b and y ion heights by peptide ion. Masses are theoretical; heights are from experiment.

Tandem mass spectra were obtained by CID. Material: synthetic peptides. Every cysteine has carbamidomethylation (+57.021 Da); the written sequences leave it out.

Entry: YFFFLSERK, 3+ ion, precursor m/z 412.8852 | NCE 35
[
147.113 2% (y(1))
260.148 2% (y(4)^2)
303.214 2% (y(2))
311.139 14% (b(2))
316.690 2% (y(5)^2)
390.224 9% (y(6)^2)
458.207 2% (b(3))
463.758 100% (y(7)^2)
519.289 4% (y(4))
537.293 66% (y(8)^2)
605.276 2% (b(4))
632.373 3% (y(5))
]

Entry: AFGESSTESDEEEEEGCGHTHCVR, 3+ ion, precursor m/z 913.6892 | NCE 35
[
276.134 2% (b(3))
405.177 5% (b(4))
434.218 1% (y(3))
492.209 3% (b(5))
542.232 4% (y(9)^2)
571.277 2% (y(4))
579.241 3% (b(6))
606.753 2% (y(10)^2)
671.275 2% (y(11)^2)
672.325 4% (y(5))
680.289 3% (b(7))
735.796 4% (y(12)^2)
800.317 4% (y(13)^2)
809.384 13% (y(6))
864.839 11% (y(14)^2)
866.405 4% (y(7))
896.363 13% (b(9))
922.352 5% (y(15)^2)
965.868 52% (y(16)^2)
1011.390 2% (b(10))
1030.389 33% (y(17)^2)
1080.913 43% (y(18)^2)
1083.457 3% (y(9))
1084.895 2% (b(20)^2)
1124.429 57% (y(19)^2)
1140.433 2% (b(11))
1167.945 100% (y(20)^2)
1232.467 9% (y(21)^2)
1233.440 7% (b(22)^2)
1260.977 79% (y(22)^2)
1282.974 1% (b(23)^2)
]

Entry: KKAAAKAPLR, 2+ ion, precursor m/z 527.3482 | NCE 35
[
175.119 4% (y(1))
257.197 7% (b(2))
292.698 2% (y(5)^2)
328.234 7% (b(3))
363.735 3% (y(7)^2)
385.256 11% (y(3))
399.271 29% (b(4))
456.293 23% (y(4))
463.301 100% (y(9)^2)
470.309 11% (b(5))
584.388 18% (y(5))
598.404 10% (b(6))
655.425 19% (y(6))
669.441 5% (b(7))
726.462 21% (y(7))
797.499 58% (y(8))
879.577 5% (b(9))
925.594 11% (y(9))
]

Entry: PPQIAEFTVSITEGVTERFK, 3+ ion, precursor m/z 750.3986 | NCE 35
[
294.181 5% (y(2))
323.171 8% (b(3))
340.690 3% (y(5)^2)
390.224 3% (y(6)^2)
418.735 17% (y(7)^2)
436.255 14% (b(4))
450.282 22% (y(3))
483.256 29% (y(8)^2)
507.293 15% (b(5))
533.780 23% (y(9)^2)
579.325 20% (y(4))
590.322 14% (y(10)^2)
633.838 54% (y(11)^2)
636.335 28% (b(6))
680.373 100% (y(5))
683.372 16% (y(12)^2)
733.896 37% (y(13)^2)
779.441 20% (y(6))
783.404 29% (b(7))
807.430 33% (y(14)^2)
836.462 94% (y(7))
871.952 20% (y(15)^2)
884.451 30% (b(8))
907.470 63% (y(16)^2)
964.012 65% (y(17)^2)
965.505 91% (y(8))
978.507 31% (b(18)^2)
983.520 31% (b(9))
1028.042 16% (y(18)^2)
1066.553 62% (y(9))
1070.552 21% (b(10))
1076.568 45% (y(19)^2)
1179.637 8% (y(10))
1183.636 3% (b(11))
1266.669 15% (y(11))
1284.683 2% (b(12))
1413.726 1% (b(13))
1470.747 1% (b(14))
]

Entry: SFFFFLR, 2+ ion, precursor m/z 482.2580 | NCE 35
[
175.119 2% (y(1))
235.108 29% (b(2))
288.203 3% (y(2))
365.208 8% (y(5)^2)
382.176 15% (b(3))
435.271 13% (y(3))
438.742 3% (y(6)^2)
529.245 6% (b(4))
582.340 29% (y(4))
676.313 2% (b(5))
729.408 100% (y(5))
789.397 3% (b(6))
]

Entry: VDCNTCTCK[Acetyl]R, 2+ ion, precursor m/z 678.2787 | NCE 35
[
215.103 2% (b(2))
345.224 14% (y(2))
375.133 12% (b(3))
489.176 9% (b(4))
491.216 2% (y(7)^2)
505.255 36% (y(3))
571.231 100% (y(8)^2)
590.224 15% (b(5))
591.223 4% (b(9)^2)
606.303 46% (y(4))
628.744 31% (y(9)^2)
750.255 9% (b(6))
766.333 57% (y(5))
851.302 5% (b(7))
867.381 42% (y(6))
981.424 29% (y(7))
1011.333 2% (b(8))
1141.455 5% (y(8))
1181.438 10% (b(9))
1256.482 1% (y(9))
]

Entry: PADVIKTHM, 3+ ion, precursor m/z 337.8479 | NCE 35
[
150.058 47% (y(1))
169.097 20% (b(2))
258.634 13% (y(4)^2)
284.124 67% (b(3))
287.117 7% (y(2))
312.689 1% (b(6)^2)
315.176 8% (y(5)^2)
363.213 1% (b(7)^2)
364.710 49% (y(6)^2)
383.193 68% (b(4))
388.165 33% (y(3))
422.223 19% (y(7)^2)
431.743 100% (b(8)^2)
457.742 99% (y(8)^2)
496.277 11% (b(5))
516.260 47% (y(4))
629.344 7% (y(5))
]